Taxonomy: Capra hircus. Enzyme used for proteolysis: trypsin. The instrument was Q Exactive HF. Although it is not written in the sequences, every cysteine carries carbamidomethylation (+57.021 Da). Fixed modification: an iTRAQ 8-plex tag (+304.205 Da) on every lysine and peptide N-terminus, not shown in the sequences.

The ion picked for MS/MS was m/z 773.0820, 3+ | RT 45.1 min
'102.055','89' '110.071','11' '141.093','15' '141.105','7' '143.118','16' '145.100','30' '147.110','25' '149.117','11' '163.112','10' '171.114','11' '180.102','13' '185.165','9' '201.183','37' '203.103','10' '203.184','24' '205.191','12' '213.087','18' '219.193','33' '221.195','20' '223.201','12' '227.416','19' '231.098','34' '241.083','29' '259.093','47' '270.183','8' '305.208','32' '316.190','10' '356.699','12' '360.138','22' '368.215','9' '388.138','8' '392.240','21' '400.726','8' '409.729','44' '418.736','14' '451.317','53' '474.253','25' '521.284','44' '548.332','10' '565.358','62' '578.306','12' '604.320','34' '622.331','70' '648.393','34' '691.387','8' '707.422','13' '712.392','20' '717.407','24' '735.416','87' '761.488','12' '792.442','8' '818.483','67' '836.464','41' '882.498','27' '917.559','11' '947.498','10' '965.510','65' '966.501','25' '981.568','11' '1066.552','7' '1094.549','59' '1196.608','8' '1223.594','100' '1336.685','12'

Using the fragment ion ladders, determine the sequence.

The precursor appears at m/z 773.0820 with charge 3+; its neutral mass is 2316.224 Da.

The y series goes from the C-terminus, and its starting value is water plus a proton (19.018):
y1 451.317: +432.299 = K(+304.21)
y2 565.358: +114.041 = N
y3 712.392: +147.034 = M(+15.99)
y5 882.498: +170.106 = a gap that fits A + V, or G + L/I (order open)
y6 981.568: +99.070 = V
From the last y ion to the intact peptide (MH+): 1335.66 = an unassigned stretch

Here is the b series, read from the N-terminus and starting from a proton (1.007):
b1 392.240: +391.233 = S with the terminal +304.21
b2 521.284: +129.044 = E
b3 622.331: +101.047 = T
b4 735.416: +113.085 = L/I
b5 836.464: +101.048 = T
b6 965.510: +129.046 = E
b7 1094.549: +129.039 = E
b8 1223.594: +129.045 = E
b9 1336.685: +113.091 = L/I

What the steps support is SETLTEEELV[170.106 Da]M(ox)NK; they leave the rest open. L stands for leucine or isoleucine, which have the same mass.

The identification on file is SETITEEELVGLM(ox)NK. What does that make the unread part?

170.106 Da is GL, whose residues add up to 170.106.
The peptide's calculated mass is 2316.234 Da.

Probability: 99%
Peak annotations: 102.055 = imm E | 143.118 = internal-GL-CO | 171.114 = internal-GL | 203.103 = internal-ET-CO | 213.087 = internal-ET-H2O | 231.098 = internal-ET | 241.083 = internal-EE-H2O | 259.093 = internal-EE | 356.699 = y3 2+ | 360.138 = internal-TEE | 392.240 = b1 | 451.317 = y1 | 521.284 = b2 | 548.332 = y2-NH3 | 565.358 = y2 | 604.320 = b3-H2O | 622.331 = b3 | 648.393 = y3-CH4SO | 707.422 = a4 | 712.392 = y3 | 717.407 = b4-H2O | 735.416 = b4 | 836.464 = b5 | 882.498 = y5 | 947.498 = b6-H2O | 965.510 = b6 | 981.568 = y6 | 1066.552 = a7 | 1094.549 = b7 | 1223.594 = b8 | 1336.685 = b9